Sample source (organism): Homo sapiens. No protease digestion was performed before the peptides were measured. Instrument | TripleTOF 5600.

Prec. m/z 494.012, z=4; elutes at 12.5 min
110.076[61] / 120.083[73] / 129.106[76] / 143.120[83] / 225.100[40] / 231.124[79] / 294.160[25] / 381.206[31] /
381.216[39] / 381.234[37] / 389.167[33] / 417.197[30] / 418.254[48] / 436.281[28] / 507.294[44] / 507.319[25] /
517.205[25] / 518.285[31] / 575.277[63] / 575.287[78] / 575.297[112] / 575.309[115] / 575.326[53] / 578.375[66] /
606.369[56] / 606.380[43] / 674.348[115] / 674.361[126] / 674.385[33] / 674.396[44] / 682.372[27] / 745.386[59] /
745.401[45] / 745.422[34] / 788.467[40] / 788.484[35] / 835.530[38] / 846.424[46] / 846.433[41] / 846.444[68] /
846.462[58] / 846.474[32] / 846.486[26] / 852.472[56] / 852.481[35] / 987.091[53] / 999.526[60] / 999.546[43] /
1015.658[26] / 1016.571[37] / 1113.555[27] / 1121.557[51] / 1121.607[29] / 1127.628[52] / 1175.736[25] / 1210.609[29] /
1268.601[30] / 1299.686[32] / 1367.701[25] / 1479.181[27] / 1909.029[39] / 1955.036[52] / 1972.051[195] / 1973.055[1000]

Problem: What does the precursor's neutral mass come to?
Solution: In daltons, 1972.019, from (m/z − 1.00728) × 4.

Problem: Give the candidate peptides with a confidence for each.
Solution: GIKHAVVM(+15.99)FQTAVGHSFK, probability 0.99

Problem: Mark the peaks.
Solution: imm(F) (120.08), a2 (143.12), y3 (381.22), b4-H2O (418.25), b5 (507.29), y5 (575.30), a6 (578.38), b6 (606.37), y6 (674.36), y7 (745.40), y8 (846.44), b8 (852.47), b9 (999.55), y10 (1121.56), y11 (1268.60), b12 (1299.69), y12 (1367.70)

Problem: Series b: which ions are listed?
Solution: b5, b6, b8, b9 and b12.